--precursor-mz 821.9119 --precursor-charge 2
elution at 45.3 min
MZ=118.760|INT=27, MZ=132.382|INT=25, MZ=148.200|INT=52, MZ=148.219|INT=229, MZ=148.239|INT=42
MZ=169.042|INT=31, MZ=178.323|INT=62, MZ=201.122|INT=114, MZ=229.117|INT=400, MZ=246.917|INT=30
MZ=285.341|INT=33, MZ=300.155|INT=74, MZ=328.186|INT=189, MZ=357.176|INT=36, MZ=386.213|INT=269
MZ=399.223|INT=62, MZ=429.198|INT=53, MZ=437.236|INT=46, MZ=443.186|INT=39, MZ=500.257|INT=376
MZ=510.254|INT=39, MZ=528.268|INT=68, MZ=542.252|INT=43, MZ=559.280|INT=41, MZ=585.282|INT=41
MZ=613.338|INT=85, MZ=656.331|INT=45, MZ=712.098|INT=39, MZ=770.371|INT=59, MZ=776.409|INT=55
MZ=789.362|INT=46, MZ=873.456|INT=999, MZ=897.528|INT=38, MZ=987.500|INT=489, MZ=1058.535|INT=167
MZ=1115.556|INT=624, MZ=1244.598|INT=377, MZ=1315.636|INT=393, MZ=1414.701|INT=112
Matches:
- VEVAEGANPYINPNR (0.99)
Modified residues: none
Chemical formula: C71H111N21O24
Error: -1.1 ppm
Intensity explained: 87%
Measured neutral mass: 1641.809 Da
Order not shown by the fragments: V1-E2, P13-R15
Assignments: a2 = 201.122 | b2 = 229.117 | internal EVA = 300.155 | b3 = 328.186 | internal VAEG = 357.176 | y3 = 386.213 | b4 = 399.223 | internal EVAE = 429.198 | y7²⁺ = 437.236 | y4 = 500.257 | b5-H2O = 510.254 | b5 = 528.268 | b6 = 585.282 | y5 = 613.338 | b7 = 656.331 | b8 = 770.371 | y6 = 776.409 | y7 = 873.456 | y8 = 987.500 | y9 = 1058.535 | y10 = 1115.556 | y11 = 1244.598 | y12 = 1315.636 | y13 = 1414.701

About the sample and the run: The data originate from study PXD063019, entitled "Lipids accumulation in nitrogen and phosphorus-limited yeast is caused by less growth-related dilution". The study covers Yarrowia lipolytica and Rhodotorula toruloides. Experimental condition: strain: IFO0880; material: cells; method: label-free data-dependent acquisition, Orbitrap Fusion Lumos. Digest: trypsin. Fragmentation technique: HCD.